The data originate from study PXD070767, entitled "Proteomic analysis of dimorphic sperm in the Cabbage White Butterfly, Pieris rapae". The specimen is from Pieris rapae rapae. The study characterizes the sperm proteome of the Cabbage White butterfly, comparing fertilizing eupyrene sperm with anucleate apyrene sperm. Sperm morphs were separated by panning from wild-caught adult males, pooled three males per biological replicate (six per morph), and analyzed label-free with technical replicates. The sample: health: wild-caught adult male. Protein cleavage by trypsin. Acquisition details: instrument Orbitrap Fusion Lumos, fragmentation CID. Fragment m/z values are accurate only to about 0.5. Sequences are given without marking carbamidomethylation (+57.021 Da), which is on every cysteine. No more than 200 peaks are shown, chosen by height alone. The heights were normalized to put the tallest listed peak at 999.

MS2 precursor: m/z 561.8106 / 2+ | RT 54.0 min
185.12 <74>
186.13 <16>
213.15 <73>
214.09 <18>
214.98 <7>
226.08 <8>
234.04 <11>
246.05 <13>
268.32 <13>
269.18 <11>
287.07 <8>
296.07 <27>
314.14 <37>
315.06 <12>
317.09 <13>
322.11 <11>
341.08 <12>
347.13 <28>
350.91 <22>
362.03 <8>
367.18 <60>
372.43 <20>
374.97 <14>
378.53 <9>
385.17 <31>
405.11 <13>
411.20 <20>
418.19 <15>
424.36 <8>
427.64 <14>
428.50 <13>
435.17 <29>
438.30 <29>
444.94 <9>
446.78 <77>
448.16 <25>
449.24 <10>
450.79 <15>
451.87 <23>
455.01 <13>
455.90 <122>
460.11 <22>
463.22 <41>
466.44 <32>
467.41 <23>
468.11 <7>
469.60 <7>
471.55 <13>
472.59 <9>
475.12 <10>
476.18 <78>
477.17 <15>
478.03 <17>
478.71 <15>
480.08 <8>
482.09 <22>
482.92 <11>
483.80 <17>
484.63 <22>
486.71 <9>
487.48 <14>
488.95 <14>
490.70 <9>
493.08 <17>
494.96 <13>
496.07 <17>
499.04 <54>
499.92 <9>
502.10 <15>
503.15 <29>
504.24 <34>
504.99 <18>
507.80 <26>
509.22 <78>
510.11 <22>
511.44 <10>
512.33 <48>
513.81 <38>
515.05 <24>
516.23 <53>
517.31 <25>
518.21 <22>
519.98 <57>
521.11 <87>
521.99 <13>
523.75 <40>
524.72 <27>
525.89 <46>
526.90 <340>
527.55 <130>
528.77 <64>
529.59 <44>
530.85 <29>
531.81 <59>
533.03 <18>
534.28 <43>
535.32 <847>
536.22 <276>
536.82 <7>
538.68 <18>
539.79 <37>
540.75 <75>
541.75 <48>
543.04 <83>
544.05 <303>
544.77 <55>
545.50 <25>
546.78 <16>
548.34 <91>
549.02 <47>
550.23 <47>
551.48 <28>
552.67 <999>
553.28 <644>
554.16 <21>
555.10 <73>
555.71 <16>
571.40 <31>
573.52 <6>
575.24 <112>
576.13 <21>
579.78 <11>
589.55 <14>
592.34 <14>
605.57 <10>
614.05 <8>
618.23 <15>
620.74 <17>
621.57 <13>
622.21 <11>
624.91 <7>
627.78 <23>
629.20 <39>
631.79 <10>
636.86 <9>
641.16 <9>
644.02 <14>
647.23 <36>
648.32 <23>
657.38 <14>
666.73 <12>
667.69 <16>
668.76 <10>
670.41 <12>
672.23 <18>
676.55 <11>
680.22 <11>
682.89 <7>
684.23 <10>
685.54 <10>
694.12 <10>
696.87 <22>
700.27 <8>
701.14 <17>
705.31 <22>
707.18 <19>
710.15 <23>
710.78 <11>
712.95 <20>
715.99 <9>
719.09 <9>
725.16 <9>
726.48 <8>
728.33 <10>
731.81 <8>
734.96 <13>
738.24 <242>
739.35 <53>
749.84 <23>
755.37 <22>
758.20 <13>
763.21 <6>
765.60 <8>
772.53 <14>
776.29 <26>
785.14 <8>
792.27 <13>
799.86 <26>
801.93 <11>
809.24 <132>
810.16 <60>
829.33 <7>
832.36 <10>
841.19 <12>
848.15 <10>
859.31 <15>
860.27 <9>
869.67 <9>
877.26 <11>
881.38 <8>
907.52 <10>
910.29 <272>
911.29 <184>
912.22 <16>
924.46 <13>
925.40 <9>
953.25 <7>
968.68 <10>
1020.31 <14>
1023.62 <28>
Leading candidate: VLTAYVETAR, probability 0.99
Molecular formula: C50H83N13O16
Mass error: -1.3 ppm
Assignments: precursor-H2O++ at 552.67, y_8 at 910.29, y_6 at 738.24, y_8 M+1 at 911.29, y_7 at 809.24, y_8++ at 455.90, y_5 at 575.24, b_5 at 548.34, y_4 at 476.18, a_2 at 185.12, b_2 at 213.15, b_4-H2O at 367.18, y_7 M+1 at 810.16, y_6 M+1 at 739.35, b_3 at 314.14, b_6 at 647.23, b_4 at 385.17, y_3 at 347.13, y_9 at 1023.62, b_3-H2O at 296.07, b_7 at 776.29, y_5 M+1 at 576.13, y_4 M+1 at 477.17